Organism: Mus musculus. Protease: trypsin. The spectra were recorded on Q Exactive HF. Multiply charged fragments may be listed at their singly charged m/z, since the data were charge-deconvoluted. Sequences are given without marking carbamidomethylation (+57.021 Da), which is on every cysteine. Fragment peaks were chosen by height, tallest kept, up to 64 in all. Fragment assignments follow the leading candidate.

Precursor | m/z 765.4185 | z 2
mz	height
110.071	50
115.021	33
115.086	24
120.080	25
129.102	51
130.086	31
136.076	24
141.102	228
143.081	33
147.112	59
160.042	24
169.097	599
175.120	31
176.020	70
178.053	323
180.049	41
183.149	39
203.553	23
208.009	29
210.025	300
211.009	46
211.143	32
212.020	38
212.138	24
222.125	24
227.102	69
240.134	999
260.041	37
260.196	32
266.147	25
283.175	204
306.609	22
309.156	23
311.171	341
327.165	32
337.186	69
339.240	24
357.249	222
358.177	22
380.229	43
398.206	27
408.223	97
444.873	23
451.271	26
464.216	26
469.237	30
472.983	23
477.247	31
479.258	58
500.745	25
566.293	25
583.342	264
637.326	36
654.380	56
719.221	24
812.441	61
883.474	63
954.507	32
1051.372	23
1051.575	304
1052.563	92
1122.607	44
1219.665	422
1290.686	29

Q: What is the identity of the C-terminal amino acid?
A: K, that is, lysine.

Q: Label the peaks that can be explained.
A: 147.112 (y1 +K) | 260.196 (y2 +L) | 357.249 (y3 +P) | 583.342 (y5 +PE) | 654.380 (y6 +A) | 812.441 (y8 +SA) | 1051.575 (y11 +PAA) | 1122.607 (y12 +A) | 1219.665 (y13 +P) | 169.097 (b2 +PA) | 240.134 (b3 +A) | 311.171 (b4 +A) | 408.223 (b5 +P) | 479.258 (b6 +A) | 129.102 (y1-H2O) | 130.086 (y1-NH3) | 339.240 (y3-H2O) | 222.125 (b3-H2O) | 141.102 (a2) | 212.138 (a3) | 283.175 (a4) | 380.229 (a5) | 115.086 (internal AA-CO) | 143.081 (internal AA) | 183.149 (internal PL-CO) | 211.143 (internal PL) | 227.102 (internal PE) | 266.147 (internal PAP) | 327.165 (internal PAAS) | 337.186 (internal APAP) | 469.237 (internal PAASAA)

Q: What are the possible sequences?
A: PAAAPAPAASAAPEPLK
Chance of being right: 99%
Runners-up: none close

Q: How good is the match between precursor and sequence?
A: Theoretical m/z 765.4197; mass error -1.6 ppm.

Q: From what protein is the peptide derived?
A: Myosin light chain 4 (Myl4, P09541), residues 15 to 31.